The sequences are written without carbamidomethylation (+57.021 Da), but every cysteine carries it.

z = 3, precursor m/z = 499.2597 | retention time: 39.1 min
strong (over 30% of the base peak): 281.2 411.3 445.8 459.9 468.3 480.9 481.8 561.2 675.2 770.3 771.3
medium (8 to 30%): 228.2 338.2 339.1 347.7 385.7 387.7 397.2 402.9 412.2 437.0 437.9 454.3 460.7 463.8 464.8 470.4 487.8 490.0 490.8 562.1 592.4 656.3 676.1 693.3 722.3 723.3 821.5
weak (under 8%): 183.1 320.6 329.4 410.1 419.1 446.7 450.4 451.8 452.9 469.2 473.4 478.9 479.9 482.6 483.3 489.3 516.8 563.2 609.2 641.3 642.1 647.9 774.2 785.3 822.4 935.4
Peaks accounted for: 561.2 is y_5; 281.2 is y_5²⁺; 821.5 is y_7 +M[+15.9949]I; 411.3 is y_7²⁺; 338.2 is b_7²⁺; 935.4 is b_9 +M[+15.9949]I; 656.3 is y_6-H2O; 675.2 is b_7 or b_13²⁺
Call: ENGSSSIM[+15.9949]ISTILK (0.90)
Formula: C62H110N16O24S
Error: -1.8 ppm
Matched intensity: 24%
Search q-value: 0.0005
Observed mass: 1494.757 Da

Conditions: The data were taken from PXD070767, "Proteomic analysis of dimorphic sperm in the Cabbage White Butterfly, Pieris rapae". Taxonomy: Pieris rapae rapae. Experimental condition: health: wild-caught adult male. Proteins were subjected to digestion with trypsin. Instrument = Orbitrap Fusion Lumos; fragmentation = CID. Fragment masses are of low resolution, good to about 0.5 m/z.